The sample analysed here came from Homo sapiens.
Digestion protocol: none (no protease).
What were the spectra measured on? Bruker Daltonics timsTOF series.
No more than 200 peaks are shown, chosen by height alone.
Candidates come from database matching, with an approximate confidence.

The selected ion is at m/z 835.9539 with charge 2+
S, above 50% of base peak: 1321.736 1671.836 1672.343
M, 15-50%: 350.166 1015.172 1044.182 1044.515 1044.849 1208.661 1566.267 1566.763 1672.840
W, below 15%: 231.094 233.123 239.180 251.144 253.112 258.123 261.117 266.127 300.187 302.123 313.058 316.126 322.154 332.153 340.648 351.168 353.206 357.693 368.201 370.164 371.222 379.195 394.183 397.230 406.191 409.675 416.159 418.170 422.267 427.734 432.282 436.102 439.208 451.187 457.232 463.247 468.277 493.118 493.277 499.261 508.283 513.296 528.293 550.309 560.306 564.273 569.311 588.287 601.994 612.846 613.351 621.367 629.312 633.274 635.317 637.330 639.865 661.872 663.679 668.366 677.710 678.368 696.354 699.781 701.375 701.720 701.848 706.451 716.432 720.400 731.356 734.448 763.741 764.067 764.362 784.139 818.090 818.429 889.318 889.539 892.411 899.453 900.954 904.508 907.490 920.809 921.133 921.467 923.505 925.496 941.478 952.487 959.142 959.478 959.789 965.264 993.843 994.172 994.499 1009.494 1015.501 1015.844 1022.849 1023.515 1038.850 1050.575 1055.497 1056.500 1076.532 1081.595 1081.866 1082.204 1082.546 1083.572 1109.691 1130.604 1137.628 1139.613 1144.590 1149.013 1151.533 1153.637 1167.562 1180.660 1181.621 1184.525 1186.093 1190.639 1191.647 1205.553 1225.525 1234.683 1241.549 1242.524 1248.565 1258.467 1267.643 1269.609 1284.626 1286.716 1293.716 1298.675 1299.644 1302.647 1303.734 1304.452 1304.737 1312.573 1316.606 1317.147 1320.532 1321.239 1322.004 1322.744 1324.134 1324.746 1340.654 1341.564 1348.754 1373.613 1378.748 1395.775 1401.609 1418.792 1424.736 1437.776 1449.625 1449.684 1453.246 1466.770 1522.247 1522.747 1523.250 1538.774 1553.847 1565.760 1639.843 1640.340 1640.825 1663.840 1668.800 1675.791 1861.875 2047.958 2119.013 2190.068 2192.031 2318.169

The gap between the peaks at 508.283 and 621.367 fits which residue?
Between the peaks lies a gap of 113.084, matching leucine or isoleucine (L/I), for which the residue mass is 113.084.

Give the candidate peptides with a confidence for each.
EKIHLISTQSAIPYA - very strong, 99%

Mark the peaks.
253.112 → y(2)
332.153 → y(3)-H2O
350.166 → y(3)
351.168 → y(3) 13C
353.206 → b(3)-H2O
371.222 → b(3)
463.247 → y(4)
508.283 → b(4)
560.306 → b(10)-H2O 2+
569.311 → b(10) 2+
621.367 → b(5)
701.375 → b(13)-NH3 2+
706.451 → a(6)
716.432 → b(6)-H2O
731.356 → y(7)-H2O
734.448 → b(6)
904.508 → b(8)-H2O
1050.575 → b(9)
1137.628 → b(10)
1180.660 → a(11)
1190.639 → b(11)-H2O
1191.647 → b(11)-H2O 13C
1208.661 → b(11)
1303.734 → b(12)-H2O
1304.737 → b(12)-H2O 13C
1321.736 → b(12)
1322.744 → b(12) 13C
1395.775 → y(13)-H2O
1418.792 → b(13)

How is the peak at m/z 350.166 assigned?
Identity of m/z 350.166: y(3) - the last 3 residues (PYA), charge 1+.